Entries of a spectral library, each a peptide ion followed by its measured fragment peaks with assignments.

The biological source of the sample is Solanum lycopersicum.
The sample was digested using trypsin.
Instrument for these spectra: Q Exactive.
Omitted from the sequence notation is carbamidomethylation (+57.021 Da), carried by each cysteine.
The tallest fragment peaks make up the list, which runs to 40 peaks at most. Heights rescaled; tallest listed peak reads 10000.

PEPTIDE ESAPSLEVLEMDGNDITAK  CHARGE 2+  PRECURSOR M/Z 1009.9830
120.081;2074 / 136.076;3376 /
147.113;2388 y1 / 185.092;2277 internal-PS /
276.165;1863 / 280.166;1971 /
319.198;3184 y3 / 427.220;8135 internal-PSLE /
432.282;2322 y4 / 508.281;1971 /
526.287;1832 internal-PSLEV / 718.373;5820 y7 /
833.406;2505 y8 / 847.416;2585 /
857.943;1791 / 866.927;2013 /
964.444;7651 y9 / 1093.484;7007 y10 /
1185.599;7822 / 1186.607;8574 /
1206.570;10000 y11 / 1305.626;5508 y12 /
1380.081;2153 / 1434.681;2274 y13 /
1435.675;2373 y13 iso1
Probability: 99%

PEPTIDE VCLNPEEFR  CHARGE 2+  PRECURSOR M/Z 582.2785
110.072;551 / 117.103;3452 /
120.081;1779 imm. F / 129.102;1558 /
133.043;958 imm. C(cam) / 136.075;1096 /
143.118;1638 / 158.092;988 y1-NH3 /
175.119;2549 y1 / 185.165;3987 /
212.103;919 internal-NP / 213.160;1664 /
232.111;2242 a2 / 243.080;1857 /
246.127;2769 internal-CL-CO / 260.106;5474 b2 /
274.121;1349 internal-CL / 282.182;1115 /
322.187;2454 y2 / 356.145;936 internal-PEE /
373.189;480 b3 / 388.164;881 internal-CLN /
451.231;559 y3 / 493.250;526 /
536.305;659 / 545.271;486 /
572.789;1047 / 622.292;524 /
635.357;533 / 660.296;521 y5-NH3 /
677.325;10000 y5 / 735.375;1362 /
774.341;957 y6-NH3 / 779.431;524 /
791.369;5762 y6 / 802.338;437 /
880.479;552 / 904.452;7812 y7 /
951.515;1521 / 1064.491;1919 y8
Probability: 99%

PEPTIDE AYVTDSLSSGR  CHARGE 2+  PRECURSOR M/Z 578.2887
110.072;735 / 120.081;624 /
122.082;489 / 129.103;2384 /
136.076;9341 imm. Y / 144.066;313 /
146.060;549 / 147.113;1458 /
159.113;1315 / 169.134;379 /
173.128;495 internal-VT-CO / 175.119;1946 y1 /
201.124;1289 internal-VT / 207.113;8950 a2 /
217.081;602 internal-TD / 225.659;533 /
233.092;696 / 235.108;6968 b2 /
250.119;1656 / 251.102;3059 /
261.088;340 / 278.113;482 /
288.157;368 internal-SLS / 319.176;484 y3 /
406.206;1361 y4 / 430.223;414 /
519.286;376 y5 / 549.281;743 /
606.321;4707 y6 / 620.339;408 /
648.345;392 / 721.345;3032 y7 /
749.387;580 / 762.390;1490 /
804.381;510 y8-H2O / 822.396;10000 y8 /
860.408;602 / 877.421;3674 /
921.463;5200 y9 / 1050.467;1646
Probability: 90%